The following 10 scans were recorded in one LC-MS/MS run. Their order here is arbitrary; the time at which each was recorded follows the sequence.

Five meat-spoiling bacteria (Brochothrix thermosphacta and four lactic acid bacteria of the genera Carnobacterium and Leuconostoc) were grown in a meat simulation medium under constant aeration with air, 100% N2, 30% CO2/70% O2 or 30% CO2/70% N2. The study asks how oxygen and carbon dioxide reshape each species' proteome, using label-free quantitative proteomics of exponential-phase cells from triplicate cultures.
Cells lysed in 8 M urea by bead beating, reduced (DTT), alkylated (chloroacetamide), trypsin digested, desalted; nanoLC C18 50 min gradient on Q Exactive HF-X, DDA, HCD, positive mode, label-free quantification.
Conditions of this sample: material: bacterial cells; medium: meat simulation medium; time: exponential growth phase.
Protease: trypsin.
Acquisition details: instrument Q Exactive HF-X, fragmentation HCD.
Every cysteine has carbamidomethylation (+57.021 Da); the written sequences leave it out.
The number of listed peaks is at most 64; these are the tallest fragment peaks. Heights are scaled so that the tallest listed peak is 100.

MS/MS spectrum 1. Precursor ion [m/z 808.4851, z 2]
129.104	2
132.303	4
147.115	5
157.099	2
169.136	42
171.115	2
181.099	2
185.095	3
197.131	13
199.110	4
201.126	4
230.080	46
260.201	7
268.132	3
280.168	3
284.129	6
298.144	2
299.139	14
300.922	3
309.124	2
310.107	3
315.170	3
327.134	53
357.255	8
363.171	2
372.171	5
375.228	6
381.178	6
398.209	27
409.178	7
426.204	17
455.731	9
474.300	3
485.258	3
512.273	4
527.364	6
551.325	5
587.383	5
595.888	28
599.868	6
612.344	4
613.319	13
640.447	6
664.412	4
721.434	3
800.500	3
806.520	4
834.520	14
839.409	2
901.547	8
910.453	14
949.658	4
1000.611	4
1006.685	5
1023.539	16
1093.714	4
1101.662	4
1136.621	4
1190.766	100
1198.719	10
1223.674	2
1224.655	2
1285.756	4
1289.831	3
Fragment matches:
- y1, 147.115
- y2, 260.201
- y3, 357.255
- y5, 527.364
- y6, 640.447
- y9, 949.658
- y10, 1006.685
- y11, 1093.714
- y12, 1190.766
- y12++, 595.888
- y13, 1289.831
- b2, 230.080
- b3, 327.134
- b4, 426.204
- y1-H2O, 129.104
- b3-H2O, 309.124
- b3-NH3, 310.107
- b4-NH3, 409.178
- a3, 299.139
- a4, 398.209
- int PS-CO, 157.099
- int PV-CO, 169.136
- int LG, 171.115
- int PS, 185.095
- int PV, 197.131
- int PSGPLV, 551.325
Proposed sequence: DNPVPSGPLVLGLPIK
Assignment confidence: almost certain, 99%
Retention time: 61.3 min

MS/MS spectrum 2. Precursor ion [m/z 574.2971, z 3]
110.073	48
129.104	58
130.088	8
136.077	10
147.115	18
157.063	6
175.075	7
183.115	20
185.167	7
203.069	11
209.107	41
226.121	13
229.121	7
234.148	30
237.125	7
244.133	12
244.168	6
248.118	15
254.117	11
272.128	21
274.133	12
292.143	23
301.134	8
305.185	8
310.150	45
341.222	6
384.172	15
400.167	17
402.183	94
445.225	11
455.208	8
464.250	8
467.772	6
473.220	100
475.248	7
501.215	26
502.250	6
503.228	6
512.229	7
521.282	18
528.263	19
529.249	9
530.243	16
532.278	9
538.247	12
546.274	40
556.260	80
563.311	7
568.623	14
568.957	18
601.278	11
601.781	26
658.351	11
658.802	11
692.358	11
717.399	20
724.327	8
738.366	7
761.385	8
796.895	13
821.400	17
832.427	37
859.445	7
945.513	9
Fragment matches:
- y1, 147.115
- y2, 234.148
- y5, 563.311
- y6, 692.358
- y7, 821.400
- y8++, 475.248
- y9++, 532.278
- y13++, 761.385
- y14++, 796.895
- b6, 658.351
- y1-H2O, 129.104
- y1-NH3, 130.088
- b2-NH3, 183.115
- prec-NH3+++, 568.623
- prec-NH3+++ isotope, 568.957
Proposed sequence: KAETLDNKEESLESK
Assignment confidence: highly likely, 90%
Retention time: 27.0 min

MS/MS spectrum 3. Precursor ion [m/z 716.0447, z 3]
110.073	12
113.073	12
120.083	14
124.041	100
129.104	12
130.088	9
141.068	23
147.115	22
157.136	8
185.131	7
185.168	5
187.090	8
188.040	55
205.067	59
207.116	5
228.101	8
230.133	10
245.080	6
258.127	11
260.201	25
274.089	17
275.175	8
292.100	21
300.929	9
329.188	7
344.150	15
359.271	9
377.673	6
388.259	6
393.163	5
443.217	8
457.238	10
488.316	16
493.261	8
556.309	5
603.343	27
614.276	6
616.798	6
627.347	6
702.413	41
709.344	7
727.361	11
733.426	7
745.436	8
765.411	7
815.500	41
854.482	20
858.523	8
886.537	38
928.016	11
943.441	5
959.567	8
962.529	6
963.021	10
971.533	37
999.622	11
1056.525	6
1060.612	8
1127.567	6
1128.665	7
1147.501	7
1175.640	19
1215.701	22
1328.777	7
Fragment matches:
- y1, 147.115
- y2, 260.201
- y3, 359.271
- y4, 488.316
- y5, 603.343
- y6, 702.413
- y7, 815.500
- y8, 886.537
- y9, 999.622
- y10, 1128.665
- y11, 1215.701
- y12, 1328.777
- y13++, 733.426
- y16++, 854.482
- y17++, 928.016
- y18++, 971.533
- b2, 205.067
- b3, 292.100
- b11, 1147.501
- y1-H2O, 129.104
- y1-NH3, 130.088
- y18-H2O++, 962.529
- y18-NH3++, 963.021
- b2-CH4SO, 141.068
- b3-CH4SO, 228.101
- b3-H2O, 274.089
- int LA-CO, 157.136
- int LA, 185.131
- int DE, 245.080
- int VDE, 344.150
- int VDEV, 443.217
- int LVDE, 457.238
- immonium H, 110.073
- immonium F, 120.083
Proposed sequence: GM[Oxidation]SFGANHLSELALVDEVIK
Assignment confidence: almost certain, 99%
Retention time: 58.0 min

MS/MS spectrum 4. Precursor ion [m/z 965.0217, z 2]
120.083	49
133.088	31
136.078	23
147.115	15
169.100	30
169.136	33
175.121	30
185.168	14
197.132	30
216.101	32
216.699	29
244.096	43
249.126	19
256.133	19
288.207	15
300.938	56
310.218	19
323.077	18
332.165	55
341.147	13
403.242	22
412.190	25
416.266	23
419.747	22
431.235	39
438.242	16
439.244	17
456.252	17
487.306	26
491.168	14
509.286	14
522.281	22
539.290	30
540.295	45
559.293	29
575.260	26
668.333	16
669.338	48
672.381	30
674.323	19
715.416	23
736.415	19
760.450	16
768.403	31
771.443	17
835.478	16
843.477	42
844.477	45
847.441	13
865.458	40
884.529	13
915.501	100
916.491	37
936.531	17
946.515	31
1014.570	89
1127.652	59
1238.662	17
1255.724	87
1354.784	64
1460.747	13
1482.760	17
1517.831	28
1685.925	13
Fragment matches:
- y1, 175.121
- y2, 288.207
- y3, 416.266
- y4, 487.306
- y6, 715.416
- y7, 844.477
- y8, 915.501
- y9, 1014.570
- y10, 1127.652
- y11, 1255.724
- y12, 1354.784
- y13, 1517.831
- y15, 1685.925
- y15++, 843.477
- b2, 244.096
- b3, 341.147
- b4, 412.190
- b5, 575.260
- b6, 674.323
- a2, 216.101
- int PA, 169.100
- int PAY, 332.165
- int PAYV, 431.235
- int PAYVQ, 559.293
- int PAYVQL, 672.381
- immonium Y, 136.078
Proposed sequence: NEPAYVQLVAEEVAQLR
Assignment confidence: almost certain, 99%
Retention time: 65.5 min

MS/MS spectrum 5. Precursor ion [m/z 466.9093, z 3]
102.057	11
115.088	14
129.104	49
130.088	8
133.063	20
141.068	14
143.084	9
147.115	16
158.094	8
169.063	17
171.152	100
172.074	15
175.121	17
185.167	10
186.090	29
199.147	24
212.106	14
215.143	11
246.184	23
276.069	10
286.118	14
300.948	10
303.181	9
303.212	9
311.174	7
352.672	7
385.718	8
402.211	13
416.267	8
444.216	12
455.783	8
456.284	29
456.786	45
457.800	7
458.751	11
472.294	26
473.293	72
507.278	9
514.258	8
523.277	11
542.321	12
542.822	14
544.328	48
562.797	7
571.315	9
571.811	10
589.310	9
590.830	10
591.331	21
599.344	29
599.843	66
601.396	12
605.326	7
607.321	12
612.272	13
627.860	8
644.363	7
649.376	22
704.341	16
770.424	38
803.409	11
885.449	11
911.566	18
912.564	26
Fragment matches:
- y1, 175.121
- y2, 303.181
- y3, 416.267
- y4, 473.293
- y5, 544.328
- y7, 770.424
- y7++, 385.718
- y8, 885.449
- y9++, 507.278
- y11++, 607.321
- b2, 186.090
- y10-H2O++, 562.797
- b2-NH3, 169.063
- b6-NH3, 612.272
- a2, 158.094
- int AEKD, 444.216
- immonium E, 102.057
Proposed sequence: ANAEKDPEAGLQR
Assignment confidence: almost certain, 99%
Retention time: 26.6 min

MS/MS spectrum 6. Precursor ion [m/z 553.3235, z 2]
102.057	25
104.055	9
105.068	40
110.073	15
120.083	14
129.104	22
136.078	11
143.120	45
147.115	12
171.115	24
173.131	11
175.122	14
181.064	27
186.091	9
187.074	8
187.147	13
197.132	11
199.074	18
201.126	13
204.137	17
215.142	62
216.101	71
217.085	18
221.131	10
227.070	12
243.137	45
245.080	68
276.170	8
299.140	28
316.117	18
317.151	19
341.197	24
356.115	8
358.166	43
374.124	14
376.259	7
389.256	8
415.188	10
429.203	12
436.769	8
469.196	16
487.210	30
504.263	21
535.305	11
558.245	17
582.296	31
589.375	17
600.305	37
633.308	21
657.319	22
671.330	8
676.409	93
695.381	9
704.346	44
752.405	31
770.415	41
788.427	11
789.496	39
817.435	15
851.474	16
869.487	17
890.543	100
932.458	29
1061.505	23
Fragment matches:
- y1, 175.122
- y2, 276.170
- y3, 389.256
- y5, 589.375
- y6, 676.409
- y7, 789.496
- y8, 890.543
- b2, 216.101
- b3, 317.151
- y8-H2O++, 436.769
- b2-NH3, 199.074
- b3-H2O, 299.140
Proposed sequence: SQTISSLLTR
Assignment confidence: almost certain, 99%
Looks chimeric with: IEDELEDLAEYHGK/3 at m/z 554.27, with y1 147.115, y2 204.137, b2 243.137, y3 341.197, b3 358.166, b4 487.210, y4 504.263, y5 633.308, y6 704.346, y7 817.435, y8 932.458, y9 1061.505
Retention time: 46.0 min

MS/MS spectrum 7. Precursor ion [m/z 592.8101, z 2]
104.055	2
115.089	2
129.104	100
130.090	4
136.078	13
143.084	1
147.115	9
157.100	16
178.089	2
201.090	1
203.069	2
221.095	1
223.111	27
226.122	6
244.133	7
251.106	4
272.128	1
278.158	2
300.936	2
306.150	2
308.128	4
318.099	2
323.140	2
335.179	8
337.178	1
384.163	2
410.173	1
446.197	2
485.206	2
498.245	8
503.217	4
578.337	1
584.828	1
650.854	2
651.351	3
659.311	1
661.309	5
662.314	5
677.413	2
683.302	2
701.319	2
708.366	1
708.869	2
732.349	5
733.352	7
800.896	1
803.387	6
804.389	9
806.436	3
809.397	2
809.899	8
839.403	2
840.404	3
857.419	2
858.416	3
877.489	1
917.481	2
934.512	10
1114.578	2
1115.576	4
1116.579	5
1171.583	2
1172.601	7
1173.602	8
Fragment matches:
- y1, 147.115
- y5, 578.337
- y6, 677.413
- y8, 877.489
- y9, 934.512
- b2, 251.106
- b3, 308.128
- y1-H2O, 129.104
- y1-NH3, 130.090
- y9-NH3, 917.481
- a2, 223.111
- immonium Y, 136.078
Proposed sequence: SYGAEVNFAVK
Assignment confidence: almost certain, 99%
Looks chimeric with: GVSDDKGPTIAAYYGMK/3 at m/z 591.63, with b2 157.100, b3 244.133, y2 278.158, y3 335.179, y4 498.245, b7 659.311, y5 661.309, y6 732.349, y7 803.387, y10 1114.578
Retention time: 43.1 min

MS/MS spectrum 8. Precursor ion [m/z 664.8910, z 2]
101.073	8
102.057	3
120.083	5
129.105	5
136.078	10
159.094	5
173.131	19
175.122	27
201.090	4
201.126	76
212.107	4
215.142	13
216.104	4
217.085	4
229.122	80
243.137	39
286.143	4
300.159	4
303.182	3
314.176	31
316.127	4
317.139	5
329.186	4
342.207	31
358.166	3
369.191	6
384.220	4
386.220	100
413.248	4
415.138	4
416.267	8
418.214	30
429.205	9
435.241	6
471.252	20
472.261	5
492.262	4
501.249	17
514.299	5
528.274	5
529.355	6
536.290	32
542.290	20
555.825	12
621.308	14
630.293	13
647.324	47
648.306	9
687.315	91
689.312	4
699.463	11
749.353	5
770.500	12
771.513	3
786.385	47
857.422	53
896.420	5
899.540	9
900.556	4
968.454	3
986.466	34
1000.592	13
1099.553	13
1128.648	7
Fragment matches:
- y1, 175.122
- y2, 303.182
- y3, 416.267
- y4, 529.355
- y6, 699.463
- y7, 770.500
- y8, 899.540
- y9, 1000.592
- y10, 1128.648
- b2, 201.126
- b3, 329.186
- y10-H2O++, 555.825
- a2, 173.131
- immonium Q, 101.073
- immonium E, 102.057
Proposed sequence: TVQTEAGLILQR
Assignment confidence: almost certain, 99%
Looks chimeric with: DILEAVGEDPNR/2 at m/z 664.34, with b2 229.122, b3 342.207, y3 386.220, b4 471.252, y4 501.249, b5 542.290, y5 630.293, y6 687.315, y7 786.385, y8 857.422, y9 986.466, y10 1099.553
Retention time: 46.1 min

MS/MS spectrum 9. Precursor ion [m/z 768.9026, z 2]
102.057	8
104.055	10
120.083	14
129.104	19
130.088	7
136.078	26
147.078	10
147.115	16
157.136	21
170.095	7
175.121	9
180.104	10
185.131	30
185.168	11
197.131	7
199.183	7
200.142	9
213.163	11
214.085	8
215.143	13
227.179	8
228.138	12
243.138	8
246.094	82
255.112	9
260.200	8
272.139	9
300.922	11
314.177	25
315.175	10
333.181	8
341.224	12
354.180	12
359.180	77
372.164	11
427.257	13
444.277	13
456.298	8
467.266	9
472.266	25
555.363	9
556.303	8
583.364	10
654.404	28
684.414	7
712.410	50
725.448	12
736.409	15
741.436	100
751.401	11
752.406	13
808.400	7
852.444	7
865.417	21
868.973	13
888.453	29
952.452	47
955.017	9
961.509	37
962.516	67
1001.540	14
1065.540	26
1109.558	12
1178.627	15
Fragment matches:
- y1, 147.115
- y3, 333.181
- y8, 808.400
- y9, 865.417
- y10, 952.452
- y11, 1065.540
- y12, 1178.627
- b2, 246.094
- b3, 359.180
- b4, 472.266
- y1-H2O, 129.104
- y1-NH3, 130.088
- y10-CH4SO, 888.453
- y11-CH4SO, 1001.540
- int NIL, 341.224
- immonium E, 102.057
- immonium M, 104.055
Proposed sequence: MNILISGGTGM[Oxidation]IGEK
Assignment confidence: almost certain, 99%
Retention time: 48.5 min

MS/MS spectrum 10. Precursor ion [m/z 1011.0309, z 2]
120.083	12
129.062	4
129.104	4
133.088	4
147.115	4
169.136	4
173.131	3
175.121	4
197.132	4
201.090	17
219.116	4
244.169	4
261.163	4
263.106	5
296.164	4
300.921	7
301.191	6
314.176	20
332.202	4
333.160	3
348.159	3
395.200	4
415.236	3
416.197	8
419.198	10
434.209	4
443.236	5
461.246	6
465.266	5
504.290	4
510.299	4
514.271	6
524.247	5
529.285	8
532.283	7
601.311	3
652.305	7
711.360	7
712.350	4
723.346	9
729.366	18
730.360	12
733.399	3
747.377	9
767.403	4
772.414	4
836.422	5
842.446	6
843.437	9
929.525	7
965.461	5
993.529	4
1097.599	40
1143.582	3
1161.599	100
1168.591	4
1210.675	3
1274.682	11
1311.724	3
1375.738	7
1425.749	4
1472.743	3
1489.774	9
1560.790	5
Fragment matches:
- y1, 147.115
- y3, 395.200
- y4, 524.247
- y5, 652.305
- y6, 723.346
- y7, 836.422
- y8, 965.461
- y10, 1161.599
- y11, 1274.682
- y12, 1375.738
- y13, 1489.774
- b2, 201.090
- b3, 314.176
- b4, 461.246
- b5, 532.283
- b7, 747.377
- y1-H2O, 129.104
- y10-CH4SO, 1097.599
- y10-H2O, 1143.582
- y13-NH3, 1472.743
- b3-H2O, 296.164
- b4-H2O, 443.236
- b5-H2O, 514.271
- b7-H2O, 729.366
- b7-NH3, 730.360
- b8-H2O, 842.446
- b8-NH3, 843.437
- b11-NH3, 1168.591
- a5, 504.290
- int PV-CO, 169.136
- int PV, 197.132
- int FA, 219.116
- int IF, 261.163
- int AIF, 332.202
- int FAN, 333.160
- int FANT, 434.209
- int PVELA, 510.299
- immonium F, 120.083
Proposed sequence: EAIFANTIPVELAQEM[Oxidation]TK
Assignment confidence: almost certain, 99%
Retention time: 56.5 min